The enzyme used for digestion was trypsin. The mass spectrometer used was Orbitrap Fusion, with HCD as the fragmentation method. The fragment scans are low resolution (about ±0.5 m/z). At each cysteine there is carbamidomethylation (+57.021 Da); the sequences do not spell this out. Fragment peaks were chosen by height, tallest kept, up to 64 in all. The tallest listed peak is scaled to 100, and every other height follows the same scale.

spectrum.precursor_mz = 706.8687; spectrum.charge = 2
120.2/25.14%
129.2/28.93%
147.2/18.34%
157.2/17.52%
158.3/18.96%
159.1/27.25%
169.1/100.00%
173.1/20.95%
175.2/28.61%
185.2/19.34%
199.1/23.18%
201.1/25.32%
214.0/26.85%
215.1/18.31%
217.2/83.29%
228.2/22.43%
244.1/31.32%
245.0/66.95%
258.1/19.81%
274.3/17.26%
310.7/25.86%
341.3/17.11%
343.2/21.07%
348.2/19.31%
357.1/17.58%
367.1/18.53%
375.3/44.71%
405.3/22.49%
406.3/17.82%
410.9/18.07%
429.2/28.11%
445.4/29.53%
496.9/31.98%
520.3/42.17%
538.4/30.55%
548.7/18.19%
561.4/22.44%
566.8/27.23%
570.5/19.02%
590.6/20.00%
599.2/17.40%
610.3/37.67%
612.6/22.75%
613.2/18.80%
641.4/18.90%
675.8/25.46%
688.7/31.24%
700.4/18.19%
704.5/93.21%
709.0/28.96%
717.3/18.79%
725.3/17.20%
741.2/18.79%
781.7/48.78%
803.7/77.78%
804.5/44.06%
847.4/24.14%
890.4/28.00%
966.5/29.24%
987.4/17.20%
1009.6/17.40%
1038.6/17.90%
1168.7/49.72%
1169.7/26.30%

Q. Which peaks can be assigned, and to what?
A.
157.2 y_1-H2O
175.2 y_1
217.2 a_2
245.0 b_2
274.3 y_2
405.3 y_3
429.2 b_4-H2O
520.3 y_4
610.3 b_5
704.5 y_6
803.7 y_7
966.5 y_8
1168.7 y_10
1169.7 y_10 M+1

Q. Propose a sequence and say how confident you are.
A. LMTTYVALDMVR
Estimated probability: 0.99

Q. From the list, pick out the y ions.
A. y1, y2, y3, y4, y6, y7, y8 and y10.